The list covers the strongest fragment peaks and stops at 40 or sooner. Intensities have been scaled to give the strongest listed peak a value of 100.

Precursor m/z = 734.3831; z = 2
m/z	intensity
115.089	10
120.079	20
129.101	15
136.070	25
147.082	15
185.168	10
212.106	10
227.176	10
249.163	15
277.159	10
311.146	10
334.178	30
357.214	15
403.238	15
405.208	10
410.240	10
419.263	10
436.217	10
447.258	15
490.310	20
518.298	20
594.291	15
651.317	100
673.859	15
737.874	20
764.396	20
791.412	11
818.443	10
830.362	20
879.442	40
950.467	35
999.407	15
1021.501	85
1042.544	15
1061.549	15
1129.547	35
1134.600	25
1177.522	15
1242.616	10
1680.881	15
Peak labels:
* 594.29 = y5
* 651.32 = y6
* 764.40 = y7
* 879.44 = y8
* 950.47 = y9
* 1021.50 = y10
* 1134.60 = y11
* 334.18 = b3
* 447.26 = b4
* 518.30 = b5
* 1129.55 = b12-17
* 419.26 = a4
* 120.08 = F immonium
Top candidate: GLYLAADLGGTNFR
Estimated confidence: 99%
Elemental formula: C66H102N18O20
Theoretical neutral mass: 1466.7518 Da
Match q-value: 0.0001

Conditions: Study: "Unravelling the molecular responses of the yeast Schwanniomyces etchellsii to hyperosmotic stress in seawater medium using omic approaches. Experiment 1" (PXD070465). Sample details: organism: Schwanniomyces etchellsii; strain: CECT 11406; material: yeast cells. Digestion of the proteins employed trypsin. Data were collected on TripleTOF 6600+.